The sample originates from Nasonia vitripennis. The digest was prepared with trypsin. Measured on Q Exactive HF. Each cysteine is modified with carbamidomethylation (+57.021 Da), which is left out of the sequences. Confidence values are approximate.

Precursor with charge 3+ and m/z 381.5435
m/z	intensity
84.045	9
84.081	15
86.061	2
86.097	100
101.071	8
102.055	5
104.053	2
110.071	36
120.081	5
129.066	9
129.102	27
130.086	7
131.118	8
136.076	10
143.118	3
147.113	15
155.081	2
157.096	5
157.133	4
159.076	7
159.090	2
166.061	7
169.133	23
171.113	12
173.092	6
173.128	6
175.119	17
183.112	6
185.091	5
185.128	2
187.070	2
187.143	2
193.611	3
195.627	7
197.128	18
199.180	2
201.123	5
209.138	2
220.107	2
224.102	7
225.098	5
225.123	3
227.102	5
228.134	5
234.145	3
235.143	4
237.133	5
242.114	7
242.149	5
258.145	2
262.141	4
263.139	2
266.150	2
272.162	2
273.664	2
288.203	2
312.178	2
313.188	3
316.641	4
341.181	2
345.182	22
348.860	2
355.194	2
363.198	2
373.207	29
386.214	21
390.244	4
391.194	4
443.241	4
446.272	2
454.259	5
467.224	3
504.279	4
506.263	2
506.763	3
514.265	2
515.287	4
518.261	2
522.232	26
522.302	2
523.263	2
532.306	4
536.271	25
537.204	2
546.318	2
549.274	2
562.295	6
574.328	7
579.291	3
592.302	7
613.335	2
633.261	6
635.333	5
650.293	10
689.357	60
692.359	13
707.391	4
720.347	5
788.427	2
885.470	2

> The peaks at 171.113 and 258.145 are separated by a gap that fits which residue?
The gap amounts to 87.032; the matching residue is serine (S) at residue mass 87.032.

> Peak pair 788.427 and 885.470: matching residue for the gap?
Peak-to-peak difference 97.043; matches proline (P), residue mass 97.053.

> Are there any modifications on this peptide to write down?
Nope.

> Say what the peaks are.
175.119: y1 +R
390.244: y3 +SK
195.627: y3^2+
592.302: y5 +SD
689.357: y6 +P
345.182: y6^2+
788.427: y7 +V
885.470: y8 +P
443.241: y8^2+
171.113: b2 +IG
258.145: b3 +S
355.194: b4 +P
454.259: b5 +V
506.263: y10-H2O^2+
506.763: y10-NH3^2+
143.118: a2
224.102: int GSP-H2O
242.114: int GSP
341.181: int GSPV
84.081: imm K-NH3
86.097: imm L/I

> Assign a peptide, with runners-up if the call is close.
IGSPVPSDSKR 99%
Probable second peptide in the scan: AGVYPEK (2+), giving b2 129.066, y1 147.113, b3 228.134, y3 373.207, b4 391.194, y4 536.271, y6 692.359